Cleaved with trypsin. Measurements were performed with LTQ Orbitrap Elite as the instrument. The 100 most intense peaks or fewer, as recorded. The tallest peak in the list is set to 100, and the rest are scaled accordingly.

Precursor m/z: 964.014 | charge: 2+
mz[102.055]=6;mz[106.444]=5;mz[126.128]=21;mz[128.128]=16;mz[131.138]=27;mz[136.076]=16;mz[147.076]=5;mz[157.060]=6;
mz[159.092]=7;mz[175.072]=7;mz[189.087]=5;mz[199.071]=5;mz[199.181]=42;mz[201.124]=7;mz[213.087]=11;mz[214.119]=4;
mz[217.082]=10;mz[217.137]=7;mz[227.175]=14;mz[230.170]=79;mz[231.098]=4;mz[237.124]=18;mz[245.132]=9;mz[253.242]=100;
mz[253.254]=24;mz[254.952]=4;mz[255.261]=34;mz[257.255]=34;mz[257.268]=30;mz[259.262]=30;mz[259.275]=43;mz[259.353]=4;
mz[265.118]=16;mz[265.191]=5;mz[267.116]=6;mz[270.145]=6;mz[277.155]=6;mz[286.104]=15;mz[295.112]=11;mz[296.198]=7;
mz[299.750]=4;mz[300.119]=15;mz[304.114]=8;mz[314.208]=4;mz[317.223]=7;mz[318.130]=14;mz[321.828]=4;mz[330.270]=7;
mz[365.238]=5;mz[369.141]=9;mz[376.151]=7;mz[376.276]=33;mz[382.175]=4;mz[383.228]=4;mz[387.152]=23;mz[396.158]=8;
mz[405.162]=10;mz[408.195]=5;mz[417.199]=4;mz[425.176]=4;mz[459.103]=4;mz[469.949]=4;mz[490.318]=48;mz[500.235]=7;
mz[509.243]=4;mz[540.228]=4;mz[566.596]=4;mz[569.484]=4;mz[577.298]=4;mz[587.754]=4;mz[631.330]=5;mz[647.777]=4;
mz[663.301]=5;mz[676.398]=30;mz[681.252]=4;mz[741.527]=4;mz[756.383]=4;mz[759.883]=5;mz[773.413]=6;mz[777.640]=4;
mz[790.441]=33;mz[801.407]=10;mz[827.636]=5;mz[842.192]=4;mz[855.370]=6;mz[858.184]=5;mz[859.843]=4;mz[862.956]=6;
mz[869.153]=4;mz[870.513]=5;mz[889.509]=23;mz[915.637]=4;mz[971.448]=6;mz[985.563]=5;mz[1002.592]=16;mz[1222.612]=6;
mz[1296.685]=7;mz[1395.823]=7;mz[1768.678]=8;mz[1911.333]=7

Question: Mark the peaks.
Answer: {"376.276": "y1", "490.318": "y2", "676.398": "y3", "790.441": "y4", "889.509": "y5", "1002.592": "y6", "227.175": "b2", "314.208": "b3", "631.330": "b6", "773.413": "y4-17", "985.563": "y6-17", "296.198": "b3-18", "383.228": "b4-18", "199.181": "a2", "286.104": "internal-SSE-18", "300.119": "internal-SET-18", "304.114": "internal-SSE", "318.130": "internal-SET", "396.158": "internal-TYM", "405.162": "internal-SSET", "408.195": "internal-YML", "417.199": "internal-LSSE", "509.243": "internal-TYML", "102.055": "E immonium", "136.076": "Y immonium", "159.092": "W immonium", "230.170": "intact tag", "126.128": "reporter ion", "128.128": "reporter ion", "131.138": "reporter ion"}

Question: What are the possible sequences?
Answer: LLSSETYMLVNWNK(tmt)
Probability correct: 0.99

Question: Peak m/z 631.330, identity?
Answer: It is b6 at m/z 631.330: the first 6 residues (LLSSET), charge 1+.

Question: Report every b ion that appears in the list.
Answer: b2, b3 and b6.

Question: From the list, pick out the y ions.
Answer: y1, y2, y3, y4, y5 and y6.